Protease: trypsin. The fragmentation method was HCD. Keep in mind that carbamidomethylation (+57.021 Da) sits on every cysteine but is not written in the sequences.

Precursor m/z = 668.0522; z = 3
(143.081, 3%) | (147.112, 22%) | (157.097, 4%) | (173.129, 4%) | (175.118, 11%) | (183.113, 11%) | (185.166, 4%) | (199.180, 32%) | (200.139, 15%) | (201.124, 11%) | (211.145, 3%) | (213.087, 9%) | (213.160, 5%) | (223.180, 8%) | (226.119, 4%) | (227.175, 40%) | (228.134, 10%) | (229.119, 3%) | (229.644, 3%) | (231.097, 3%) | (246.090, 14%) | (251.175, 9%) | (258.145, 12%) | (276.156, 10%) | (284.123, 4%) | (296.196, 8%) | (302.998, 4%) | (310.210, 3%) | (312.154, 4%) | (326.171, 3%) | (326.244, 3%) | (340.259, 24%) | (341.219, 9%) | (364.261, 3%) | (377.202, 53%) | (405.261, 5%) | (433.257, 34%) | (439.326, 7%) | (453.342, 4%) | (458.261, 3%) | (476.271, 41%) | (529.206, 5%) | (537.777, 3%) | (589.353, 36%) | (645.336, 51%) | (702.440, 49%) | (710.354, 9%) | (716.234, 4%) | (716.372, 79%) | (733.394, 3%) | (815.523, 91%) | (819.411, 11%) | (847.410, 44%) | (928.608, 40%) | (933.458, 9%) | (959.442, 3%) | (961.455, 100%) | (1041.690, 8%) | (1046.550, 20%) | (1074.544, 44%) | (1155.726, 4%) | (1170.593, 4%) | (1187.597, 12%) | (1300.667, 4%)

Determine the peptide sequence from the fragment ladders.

The uncharged mass of the precursor at m/z 668.0522 (3+) is 2001.135 Da.

The y series is read from the C-terminus and starts from water plus a proton (19.018):
y1 147.112: +128.094 = K
y2 276.156: +129.044 = E
y3 377.202: +101.046 = T
y4 476.271: +99.069 = V
y5 589.353: +113.082 = L/I
y6 702.440: +113.087 = L/I
y7 815.523: +113.083 = L/I
y8 928.608: +113.085 = L/I
y9 1041.690: +113.082 = L/I
y10 1155.726: +114.036 = N
The last y ion falls 846.42 short of MH+, which corresponds to an unresolved gap

b series, read from the N-terminus, beginning at a proton (1.007):
b ion 433.257: +432.250 = an unresolved gap
b ion 645.336: +212.079 = possibly D + P
b ion 716.372: +71.036 = A
b ion 847.410: +131.038 = M
b ion 961.455: +114.045 = N
b ion 1074.544: +113.089 = L/I

Result: <432.250><212.079>AMNLLLLLVTEK, incomplete where a mass is shown. Any L could be I.

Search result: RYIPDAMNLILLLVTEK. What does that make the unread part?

432.250 Da is RYI, whose residues add up to 432.249.
212.079 Da is PD, whose residues add up to 212.080.
The peptide's calculated mass is 2001.133 Da.

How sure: 99%
Peak assignments: y(1) (147.112) | y(2) (276.156) | y(3) (377.202) | y(4) (476.271) | y(5) (589.353) | y(6) (702.440) | y(7) (815.523) | y(8) (928.608) | y(9) (1041.690) | y(10) (1155.726) | b(3) (433.257) | b(5) (645.336) | b(6) (716.372) | b(7) (847.410) | b(8) (961.455) | b(9) (1074.544) | b(9)(2+) (537.777) | y(2)-H2O (258.145) | y(4)-H2O (458.261) | b(10)-NH3 (1170.593) | a(3) (405.261) | a(8) (933.458) | a(9) (1046.550) | VT-CO internal (173.129) | VT-H2O internal (183.113) | LV-CO internal (185.166) | LI-CO internal (199.180) | NL-CO internal (200.139) | VT internal (201.124) | IP internal (211.145) | PD internal (213.087) | LV internal (213.160) | LI internal (227.175) | NL internal (228.134) | TE internal (231.097) | MN internal (246.090) | PDA internal (284.123) | IPD internal (326.171) | LLV internal (326.244) | LIL internal (340.259) | NLI internal (341.219) | LLLV internal (439.326) | LILL internal (453.342) | PDAMN internal (529.206)